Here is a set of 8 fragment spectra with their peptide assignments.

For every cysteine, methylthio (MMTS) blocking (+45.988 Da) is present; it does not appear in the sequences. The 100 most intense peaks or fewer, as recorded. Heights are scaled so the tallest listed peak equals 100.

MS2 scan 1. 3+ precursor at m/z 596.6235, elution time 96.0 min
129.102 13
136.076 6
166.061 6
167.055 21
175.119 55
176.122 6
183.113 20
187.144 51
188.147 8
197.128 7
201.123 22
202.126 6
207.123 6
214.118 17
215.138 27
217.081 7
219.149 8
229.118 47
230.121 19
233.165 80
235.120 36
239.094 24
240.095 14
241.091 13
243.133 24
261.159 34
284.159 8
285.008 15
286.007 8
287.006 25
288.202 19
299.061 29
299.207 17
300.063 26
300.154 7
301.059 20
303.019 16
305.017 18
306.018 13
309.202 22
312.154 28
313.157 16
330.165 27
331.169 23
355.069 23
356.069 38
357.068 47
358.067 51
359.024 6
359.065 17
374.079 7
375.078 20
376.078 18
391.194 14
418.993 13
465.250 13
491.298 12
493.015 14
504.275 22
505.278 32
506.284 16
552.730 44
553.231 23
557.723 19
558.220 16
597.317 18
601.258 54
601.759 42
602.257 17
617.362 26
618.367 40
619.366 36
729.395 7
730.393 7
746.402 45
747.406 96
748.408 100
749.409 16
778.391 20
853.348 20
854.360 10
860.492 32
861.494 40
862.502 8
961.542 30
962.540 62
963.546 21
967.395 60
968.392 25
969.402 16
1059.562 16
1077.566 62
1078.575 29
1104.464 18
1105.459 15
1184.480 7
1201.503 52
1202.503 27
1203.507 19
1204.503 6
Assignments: 175.119 y1 +R, 288.202 y2 +L, 853.348 y7, 967.395 y8 +N, 1104.464 y9 +H, 552.730 y9 2+, 1201.503 y10 +P, 601.258 y10 2+, 261.159 b2 +IF, 1184.480 y10-NH3, 233.165 a2, 214.118 internal VGG, 176.122 y1 isotope, 553.231 y9 2+ isotope, 601.759 y10 2+ isotope, 602.257 y10 2+ 2nd isotope, 968.392 y8 isotope, 969.402 y8 2nd isotope, 1105.459 y9 isotope, 1202.503 y10 isotope, 1203.507 y10 2nd isotope, 1204.503 y10 3rd isotope
Putative peptide: IFVGGIPHNCGETELR, 0.99
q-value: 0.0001 | Taxon: Homo sapiens

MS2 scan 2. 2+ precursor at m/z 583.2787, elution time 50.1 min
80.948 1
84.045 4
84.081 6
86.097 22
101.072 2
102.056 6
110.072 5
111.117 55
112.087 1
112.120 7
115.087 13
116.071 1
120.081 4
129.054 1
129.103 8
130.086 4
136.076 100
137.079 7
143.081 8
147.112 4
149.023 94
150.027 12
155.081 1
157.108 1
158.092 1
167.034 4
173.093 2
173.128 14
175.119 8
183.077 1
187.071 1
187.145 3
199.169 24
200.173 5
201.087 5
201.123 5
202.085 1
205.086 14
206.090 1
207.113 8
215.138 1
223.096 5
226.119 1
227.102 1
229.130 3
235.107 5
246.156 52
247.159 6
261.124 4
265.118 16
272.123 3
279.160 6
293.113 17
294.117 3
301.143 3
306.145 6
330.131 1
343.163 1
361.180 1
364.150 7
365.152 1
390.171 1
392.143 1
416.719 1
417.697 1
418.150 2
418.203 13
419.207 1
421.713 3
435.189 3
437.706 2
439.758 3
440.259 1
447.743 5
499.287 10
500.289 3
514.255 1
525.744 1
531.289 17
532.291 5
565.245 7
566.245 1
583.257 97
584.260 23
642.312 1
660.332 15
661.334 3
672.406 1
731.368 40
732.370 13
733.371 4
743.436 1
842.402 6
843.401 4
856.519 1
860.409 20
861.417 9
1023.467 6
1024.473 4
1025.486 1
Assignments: 175.119 y1 +R, 246.156 y2 +A, 361.180 y3 +D, 418.203 y4 +G, 531.289 y5 +L, 660.332 y6 +E, 731.368 y7 +A, 860.409 y8 +E, 1023.467 y9 +Y, 143.081 b2 +AA, 306.145 b3 +Y, 435.189 b4 +E, 157.108 y1-H2O, 158.092 y1-NH3, 229.130 y2-NH3, 842.402 y8-H2O, 115.087 a2, 173.093 internal EA-CO, 183.077 internal EA-H2O, 187.071 internal DA, 201.087 internal EA, 207.113 internal AY-CO, 235.107 internal AY, 265.118 internal YE-CO, 293.113 internal YE, 330.131 internal EAE, 364.150 internal AYE, 84.045 Imm-E-H2O, 86.097 Imm-L/I, 102.056 Imm-E, 112.087 Imm-R-NH3, 136.076 Imm-Y, 137.079 Imm-Y isotope, 247.159 y2 isotope, 294.117 internal YE isotope, 365.152 internal AYE isotope, 419.207 y4 isotope, 532.291 y5 isotope, 661.334 y6 isotope, 732.370 y7 isotope, 733.371 y7 2nd isotope, 843.401 y8-H2O isotope, 861.417 y8 isotope, 1024.473 y9 isotope
Putative peptide: AAYEAELGDAR, 0.99
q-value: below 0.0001 | Taxon: Homo sapiens

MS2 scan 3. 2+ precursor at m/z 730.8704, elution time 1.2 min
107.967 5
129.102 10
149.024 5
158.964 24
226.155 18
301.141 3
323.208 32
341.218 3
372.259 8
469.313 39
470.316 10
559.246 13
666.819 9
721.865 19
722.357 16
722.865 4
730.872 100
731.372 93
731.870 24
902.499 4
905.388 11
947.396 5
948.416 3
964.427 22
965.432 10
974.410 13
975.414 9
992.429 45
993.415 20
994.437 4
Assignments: 372.259 y3 +PKK, 469.313 y4 +P, 902.499 y9, 559.246 b5, 905.388 b9, 992.429 b10 +S, 129.102 y1-H2O, 974.410 b10-H2O, 964.427 a10, 721.865 precursor-H2O 2+, 722.357 precursor-NH3 2+, 730.872 precursor 2+, 226.155 internal PK, 323.208 internal PPK, 470.316 y4 isotope, 722.865 precursor-NH3 2+ isotope, 731.372 precursor 2+ isotope, 731.870 precursor 2+ 2nd isotope, 965.432 a10 isotope, 975.414 b10-H2O isotope
Putative peptide: RASEDTTSGSPPKK, 0.90
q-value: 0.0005 | Taxon: Homo sapiens

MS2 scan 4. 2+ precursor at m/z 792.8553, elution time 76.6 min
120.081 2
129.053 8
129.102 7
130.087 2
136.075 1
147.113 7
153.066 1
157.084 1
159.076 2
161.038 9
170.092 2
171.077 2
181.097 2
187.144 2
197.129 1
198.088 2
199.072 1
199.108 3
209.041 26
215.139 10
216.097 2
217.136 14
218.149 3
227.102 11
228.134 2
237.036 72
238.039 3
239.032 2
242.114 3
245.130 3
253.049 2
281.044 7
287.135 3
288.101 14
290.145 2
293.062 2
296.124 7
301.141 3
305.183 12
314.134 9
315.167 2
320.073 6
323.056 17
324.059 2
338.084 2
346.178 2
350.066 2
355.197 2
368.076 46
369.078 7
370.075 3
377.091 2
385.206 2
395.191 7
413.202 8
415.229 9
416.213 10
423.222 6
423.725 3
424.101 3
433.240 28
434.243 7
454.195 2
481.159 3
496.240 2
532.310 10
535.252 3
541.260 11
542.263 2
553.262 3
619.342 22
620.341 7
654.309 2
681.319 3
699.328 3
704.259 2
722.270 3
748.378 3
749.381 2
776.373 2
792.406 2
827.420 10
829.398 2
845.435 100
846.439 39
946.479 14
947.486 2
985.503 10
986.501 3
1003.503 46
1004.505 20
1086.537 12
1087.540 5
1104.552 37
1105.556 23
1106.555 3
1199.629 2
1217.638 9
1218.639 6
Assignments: 147.113 y1 +K, 218.149 y2 +A, 305.183 y3 +S, 433.240 y4 +Q, 532.310 y5 +V, 619.342 y6 +S, 748.378 y7 +E, 845.435 y8 +P, 423.222 y8 2+, 946.479 y9 +T, 1003.503 y10 +G, 1104.552 y11 +T, 1217.638 y12 +L, 237.036 b2 +SC, 368.076 b3 +M, 481.159 b4 +L, 129.102 y1-H2O, 130.087 y1-NH3, 415.229 y4-H2O, 416.213 y4-NH3, 827.420 y8-H2O, 985.503 y10-H2O, 1086.537 y11-H2O, 1199.629 y12-H2O, 350.066 b3-H2O, 722.270 b7-H2O, 209.041 a2, 159.076 internal TG, 181.097 internal TP-H2O, 187.144 internal LT-CO, 197.129 internal LT-H2O, 198.088 internal QS-H2O, 199.108 internal TP, 215.139 internal LT, 216.097 internal QS, 217.136 internal ML-CO, 227.102 internal PE, 228.134 internal VQ, 245.130 internal ML, 253.049 internal CM-CO, 281.044 internal CM, 287.135 internal QSA, 296.124 internal PES-H2O, 314.134 internal PES, 315.167 internal SVQ, 346.178 internal MLT, 413.202 internal PESV, 541.260 internal PESVQ, 238.039 b2 isotope, 369.078 b3 isotope, 423.725 y8 2+ isotope, 434.243 y4 isotope, 542.263 internal PESVQ isotope, 620.341 y6 isotope, 749.381 y7 isotope, 846.439 y8 isotope, 947.486 y9 isotope, 986.501 y10-H2O isotope, 1004.505 y10 isotope, 1087.540 y11-H2O isotope, 1105.556 y11 isotope, 1106.555 y11 2nd isotope, 1218.639 y12 isotope
Putative peptide: SCMLTGTPESVQSAK, 0.99
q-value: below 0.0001 | Taxon: Homo sapiens

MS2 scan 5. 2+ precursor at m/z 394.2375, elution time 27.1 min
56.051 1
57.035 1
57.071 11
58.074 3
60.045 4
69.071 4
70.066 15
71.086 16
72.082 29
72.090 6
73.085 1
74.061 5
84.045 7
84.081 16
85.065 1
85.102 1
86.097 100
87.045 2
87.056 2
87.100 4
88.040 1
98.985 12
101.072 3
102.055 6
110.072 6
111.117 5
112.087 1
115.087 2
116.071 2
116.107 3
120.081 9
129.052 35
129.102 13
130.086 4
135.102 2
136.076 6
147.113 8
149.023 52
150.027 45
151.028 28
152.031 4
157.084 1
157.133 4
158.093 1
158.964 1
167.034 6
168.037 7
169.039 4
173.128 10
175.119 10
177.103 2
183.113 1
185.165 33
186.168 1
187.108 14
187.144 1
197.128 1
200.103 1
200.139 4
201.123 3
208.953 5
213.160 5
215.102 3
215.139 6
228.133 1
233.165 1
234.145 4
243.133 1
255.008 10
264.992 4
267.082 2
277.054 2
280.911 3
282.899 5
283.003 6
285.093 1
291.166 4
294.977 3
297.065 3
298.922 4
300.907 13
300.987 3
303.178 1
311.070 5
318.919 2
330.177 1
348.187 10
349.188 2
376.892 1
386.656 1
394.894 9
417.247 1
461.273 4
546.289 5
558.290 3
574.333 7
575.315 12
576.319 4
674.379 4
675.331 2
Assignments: 147.113 y1 +K, 234.145 y2 +S, 348.187 y3 +N, 575.315 y5 +LN, 674.379 y6 +V, 213.160 b2 +LV, 129.102 y1-H2O, 130.086 y1-NH3, 330.177 y3-H2O, 558.290 y5-NH3, 185.165 a2, 60.045 Imm-S, 72.082 Imm-V, 84.081 Imm-K-NH3, 86.097 Imm-L/I, 87.056 Imm-N, 73.085 Imm-V isotope, 87.100 Imm-L/I isotope, 186.168 a2 isotope, 349.188 y3 isotope, 576.319 y5 isotope
Putative peptide: LVLNNSK, 0.95
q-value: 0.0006 | Taxon: Homo sapiens

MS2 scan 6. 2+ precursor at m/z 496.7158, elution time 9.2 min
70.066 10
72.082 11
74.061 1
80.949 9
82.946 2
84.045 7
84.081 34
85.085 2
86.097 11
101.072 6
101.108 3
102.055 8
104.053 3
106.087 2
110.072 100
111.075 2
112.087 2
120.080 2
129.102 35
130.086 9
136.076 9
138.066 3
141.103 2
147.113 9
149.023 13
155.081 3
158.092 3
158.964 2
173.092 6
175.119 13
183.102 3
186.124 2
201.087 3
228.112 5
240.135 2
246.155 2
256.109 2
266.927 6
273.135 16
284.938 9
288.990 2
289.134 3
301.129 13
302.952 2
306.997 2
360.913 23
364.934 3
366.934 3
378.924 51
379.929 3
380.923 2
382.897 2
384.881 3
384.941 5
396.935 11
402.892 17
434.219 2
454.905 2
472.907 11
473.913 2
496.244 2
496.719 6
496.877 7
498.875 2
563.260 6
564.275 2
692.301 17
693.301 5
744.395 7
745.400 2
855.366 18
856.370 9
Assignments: 175.119 y1 +R, 434.219 y3 +QM, 563.260 y4 +E, 692.301 y5 +E, 855.366 y6 +Y, 301.129 b2 +HY, 158.092 y1-NH3, 289.134 y2-NH3, 273.135 a2, 496.719 precursor 2+, 84.045 Imm-E-H2O, 101.072 Imm-Q, 102.055 Imm-E, 104.053 Imm-M, 110.072 Imm-H, 112.087 Imm-R-NH3, 136.076 Imm-Y, 111.075 Imm-H isotope, 693.301 y5 isotope, 856.370 y6 isotope
Putative peptide: HYEEQMR, 0.99
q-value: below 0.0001 | Taxon: Homo sapiens

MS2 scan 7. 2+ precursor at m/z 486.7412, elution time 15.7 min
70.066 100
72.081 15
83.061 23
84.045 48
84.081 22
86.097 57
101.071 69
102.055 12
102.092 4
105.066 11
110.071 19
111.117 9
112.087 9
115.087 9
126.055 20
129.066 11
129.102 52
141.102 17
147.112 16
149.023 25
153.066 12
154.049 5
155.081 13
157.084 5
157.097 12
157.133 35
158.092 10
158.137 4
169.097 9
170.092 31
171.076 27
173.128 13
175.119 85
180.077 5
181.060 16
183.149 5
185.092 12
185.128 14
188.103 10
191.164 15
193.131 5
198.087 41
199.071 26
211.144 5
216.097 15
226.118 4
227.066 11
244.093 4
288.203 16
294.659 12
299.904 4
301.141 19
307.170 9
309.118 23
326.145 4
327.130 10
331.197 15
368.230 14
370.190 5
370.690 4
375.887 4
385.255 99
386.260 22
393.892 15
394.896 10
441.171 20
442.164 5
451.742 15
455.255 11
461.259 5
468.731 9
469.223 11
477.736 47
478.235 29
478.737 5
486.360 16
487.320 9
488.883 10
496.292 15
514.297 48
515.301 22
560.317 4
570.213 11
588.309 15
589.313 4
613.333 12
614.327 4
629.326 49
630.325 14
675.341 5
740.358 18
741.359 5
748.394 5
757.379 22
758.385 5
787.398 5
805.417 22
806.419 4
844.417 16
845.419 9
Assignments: 175.119 y1 +R, 288.203 y2 +L, 385.255 y3 +P, 514.297 y4 +E, 629.326 y5 +D, 757.379 y6 +Q, 844.417 y7 +S, 216.097 b2 +QS, 158.092 y1-NH3, 368.230 y3-NH3, 496.292 y4-H2O, 740.358 y6-NH3, 370.190 y6-H2O 2+, 198.087 b2-H2O, 199.071 b2-NH3, 326.145 b3-H2O, 327.130 b3-NH3, 441.171 b4-H2O, 570.213 b5-H2O, 101.071 a1, 188.103 a2, 477.736 precursor-H2O 2+, 183.149 internal PL-CO, 211.144 internal PL, 244.093 internal QD, 70.066 Imm-P, 84.045 Imm-E-H2O, 86.097 Imm-L/I, 102.055 Imm-E, 112.087 Imm-R-NH3, 370.690 y6-H2O 2+ isotope, 386.260 y3 isotope, 478.235 precursor-H2O 2+ isotope, 478.737 precursor-H2O 2+ 2nd isotope, 515.301 y4 isotope, 630.325 y5 isotope, 741.359 y6-NH3 isotope, 758.385 y6 isotope, 845.419 y7 isotope
Putative peptide: QSQDEPLR, 0.99
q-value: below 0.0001 | Taxon: Homo sapiens

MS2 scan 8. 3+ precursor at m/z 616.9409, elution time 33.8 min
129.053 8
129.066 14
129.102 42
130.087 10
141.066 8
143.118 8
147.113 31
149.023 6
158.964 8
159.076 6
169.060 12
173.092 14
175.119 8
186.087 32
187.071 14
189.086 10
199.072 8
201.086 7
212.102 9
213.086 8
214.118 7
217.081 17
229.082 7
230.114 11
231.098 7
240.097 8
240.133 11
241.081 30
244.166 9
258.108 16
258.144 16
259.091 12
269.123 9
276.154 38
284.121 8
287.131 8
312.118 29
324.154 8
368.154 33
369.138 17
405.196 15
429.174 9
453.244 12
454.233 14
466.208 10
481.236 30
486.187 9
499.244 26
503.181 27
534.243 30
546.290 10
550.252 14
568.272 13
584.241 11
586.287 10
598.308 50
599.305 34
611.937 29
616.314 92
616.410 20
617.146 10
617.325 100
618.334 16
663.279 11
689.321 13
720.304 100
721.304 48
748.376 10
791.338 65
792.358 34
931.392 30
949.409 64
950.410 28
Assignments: 147.113 y1 +K, 276.154 y2 +E, 405.196 y3 +E, 534.243 y4 +E, 663.279 y5 +E, 720.304 y6 +G, 791.338 y7 +A, 949.409 y9 +GT, 258.108 b2 +QE, 499.244 b5 +AGI, 586.287 b6 +S, 129.102 y1-H2O, 130.087 y1-NH3, 258.144 y2-H2O, 931.392 y9-H2O, 466.208 y9-H2O 2+, 240.097 b2-H2O, 241.081 b2-NH3, 312.118 b3-NH3, 368.154 b4-H2O, 369.138 b4-NH3, 481.236 b5-H2O, 568.272 b6-H2O, 230.114 a2, 129.066 internal AG, 141.066 internal GT-H2O, 159.076 internal GT, 169.060 internal EG-H2O, 173.092 internal TA, 186.087 internal GQ, 187.071 internal EG, 189.086 internal SE-CO, 199.072 internal SE-H2O, 201.086 internal EA, 217.081 internal SE, 231.098 internal EE-CO, 259.091 internal EE, 721.304 y6 isotope, 950.410 y9 isotope
Putative peptide: QEAGISEGQGTAGEEEEK, 0.99
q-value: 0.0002 | Taxon: Homo sapiens

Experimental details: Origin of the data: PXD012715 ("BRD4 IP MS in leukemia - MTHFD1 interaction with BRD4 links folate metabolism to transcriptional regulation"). The analysed material came from Homo sapiens. Conditions of this sample: material: nuclear extract of leukemia cells; extract: BRD4 immunopurification, on-bead digest. Digestion of the proteins employed trypsin. Measured on Q Exactive (HCD).